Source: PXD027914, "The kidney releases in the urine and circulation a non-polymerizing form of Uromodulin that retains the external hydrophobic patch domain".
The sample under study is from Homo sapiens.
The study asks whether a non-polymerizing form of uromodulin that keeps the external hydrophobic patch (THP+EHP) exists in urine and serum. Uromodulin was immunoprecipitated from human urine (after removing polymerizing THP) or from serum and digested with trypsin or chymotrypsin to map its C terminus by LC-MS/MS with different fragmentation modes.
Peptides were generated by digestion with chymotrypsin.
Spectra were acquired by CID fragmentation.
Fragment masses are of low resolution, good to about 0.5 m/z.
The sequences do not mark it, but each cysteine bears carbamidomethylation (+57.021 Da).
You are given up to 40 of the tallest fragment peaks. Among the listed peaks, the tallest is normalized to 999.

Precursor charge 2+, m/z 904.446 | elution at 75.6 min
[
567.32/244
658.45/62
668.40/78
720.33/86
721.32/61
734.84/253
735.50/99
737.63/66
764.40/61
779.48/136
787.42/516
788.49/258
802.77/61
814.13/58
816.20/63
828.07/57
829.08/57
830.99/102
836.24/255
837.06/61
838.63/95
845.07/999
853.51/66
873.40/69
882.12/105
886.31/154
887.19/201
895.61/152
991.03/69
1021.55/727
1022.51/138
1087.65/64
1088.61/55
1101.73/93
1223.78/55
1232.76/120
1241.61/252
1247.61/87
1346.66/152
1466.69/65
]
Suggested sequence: NRAPQPDELPEVDNLT
Probability correct: 99%
Not ruled out: none
Chemical formula: C76H122N22O29; Monoisotopic mass: 1806.8748 Da; Cleavages seen: 7 of 15; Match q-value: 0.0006; Measured neutral mass: 1806.877 Da; Termini: one end was not made by the enzyme
Annotated peaks:
  845.07 b15++
  1021.55 b9
  787.42 y7
  788.49 y7 M+1
  1241.61 y11
  567.32 b5
  895.61 parent-H2O++
  1346.66 b12
  1022.51 b9 M+1
  779.48 b7
  838.63 y15-H2O++
  1247.61 b11
  1466.69 y13